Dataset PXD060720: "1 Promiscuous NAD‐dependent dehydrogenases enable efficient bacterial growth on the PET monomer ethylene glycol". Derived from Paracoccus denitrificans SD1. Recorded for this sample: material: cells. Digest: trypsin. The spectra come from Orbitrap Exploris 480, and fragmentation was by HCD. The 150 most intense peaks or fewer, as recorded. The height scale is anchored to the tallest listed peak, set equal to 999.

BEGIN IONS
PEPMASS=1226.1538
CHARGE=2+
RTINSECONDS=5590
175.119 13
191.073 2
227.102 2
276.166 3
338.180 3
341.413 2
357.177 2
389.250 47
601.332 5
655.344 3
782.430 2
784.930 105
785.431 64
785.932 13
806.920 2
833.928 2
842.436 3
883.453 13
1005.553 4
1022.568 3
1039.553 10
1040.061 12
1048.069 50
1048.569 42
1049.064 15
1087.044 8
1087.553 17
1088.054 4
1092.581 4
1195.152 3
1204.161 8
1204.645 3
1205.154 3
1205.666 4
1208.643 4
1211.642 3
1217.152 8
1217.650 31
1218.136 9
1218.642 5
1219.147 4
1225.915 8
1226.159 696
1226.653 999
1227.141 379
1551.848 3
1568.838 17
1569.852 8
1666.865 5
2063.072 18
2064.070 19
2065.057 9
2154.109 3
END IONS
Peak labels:
175.119	y1 +R
276.166	y2 +T
389.250	y3 +L
601.332	y5 +PD
1022.568	y9
1568.838	y14
784.930	y14^2+
842.436	y15^2+ +D
1048.069	y19^2+
357.177	b4
655.344	b7 +QAV
883.453	b9 +LD
2063.072	b20
1005.553	y9-NH3
1092.581	y10-NH3
1666.865	y15-NH3
833.928	y15-NH3^2+
1039.553	y19-NH3^2+
1217.152	precursor-H2O^2+
1217.650	precursor-NH3^2+
1226.159	precursor^2+
785.431	y14^2+ M+1
785.932	y14^2+ M+2
1040.061	y19-NH3^2+ M+1
1048.569	y19^2+ M+1
1049.064	y19^2+ M+2
1226.653	precursor^2+ M+1
1569.852	y14 M+1
2064.070	b20 M+1
2065.057	b20 M+2
ID: AGLDQAVLDAFQISPAPRPDLTR
Match confidence: 0.90
Modified residues: none; Calculated monoisotopic mass: 2450.2918 Da; Cleavages seen: 9 of 22; Source protein: CTP synthase (pyrG, A1B8D4); Location: 253-275; Organism: Paracoccus denitrificans; Precursor neutral mass: 2450.293 Da; Order not shown by the fragments: A1-D4, Q5-V7, A10-S14, P15-R18, P19-D20